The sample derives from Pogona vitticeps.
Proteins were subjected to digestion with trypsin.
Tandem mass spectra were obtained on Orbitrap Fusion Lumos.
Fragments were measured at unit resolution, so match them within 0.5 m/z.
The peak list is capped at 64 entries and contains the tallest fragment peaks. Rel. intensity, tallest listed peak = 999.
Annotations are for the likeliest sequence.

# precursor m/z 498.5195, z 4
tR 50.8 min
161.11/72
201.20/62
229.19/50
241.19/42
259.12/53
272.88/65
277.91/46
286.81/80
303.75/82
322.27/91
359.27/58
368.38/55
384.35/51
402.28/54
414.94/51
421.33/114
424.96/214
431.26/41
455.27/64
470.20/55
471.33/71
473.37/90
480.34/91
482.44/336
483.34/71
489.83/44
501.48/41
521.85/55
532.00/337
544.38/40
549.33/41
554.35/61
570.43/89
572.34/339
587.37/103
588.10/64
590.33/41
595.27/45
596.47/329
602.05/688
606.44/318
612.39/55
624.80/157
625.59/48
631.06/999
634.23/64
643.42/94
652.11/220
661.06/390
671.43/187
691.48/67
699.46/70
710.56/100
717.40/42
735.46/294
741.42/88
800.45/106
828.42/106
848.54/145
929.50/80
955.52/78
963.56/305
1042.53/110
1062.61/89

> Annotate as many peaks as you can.
161.11 a(2), 286.81 b(6)^2, 303.75 y(5)^2, 368.38 y(6)^2, 402.28 b(4), 421.33 y(3), 424.96 y(7)^2, 473.37 a(5), 482.44 y(8)^2, 532.00 y(9)^2, 544.38 a(6), 549.33 y(4), 554.35 b(6)-18, 572.34 b(6) or b(11)^2, 587.37 y(10)-18^2, 596.47 y(10)^2, 602.05 y(16)^3, 606.44 y(5), 631.06 y(17)^3, 643.42 a(7), 652.11 y(11)-18^2, 661.06 y(11)^2, 671.43 b(7), 710.56 y(12)^2, 717.40 y(6)-18, 735.46 y(6), 800.45 b(8), 848.54 y(7), 929.50 b(9), 963.56 y(8), 1062.61 y(9)

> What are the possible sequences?
1. TSGRVAVEEVDLEGKFVR [near certain]

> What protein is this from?
Lamin isoform X1 (LMNA, A0ABM5F3T8), residues 512 to 529.

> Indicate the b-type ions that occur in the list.
b4, b6, b7, b8 and b9.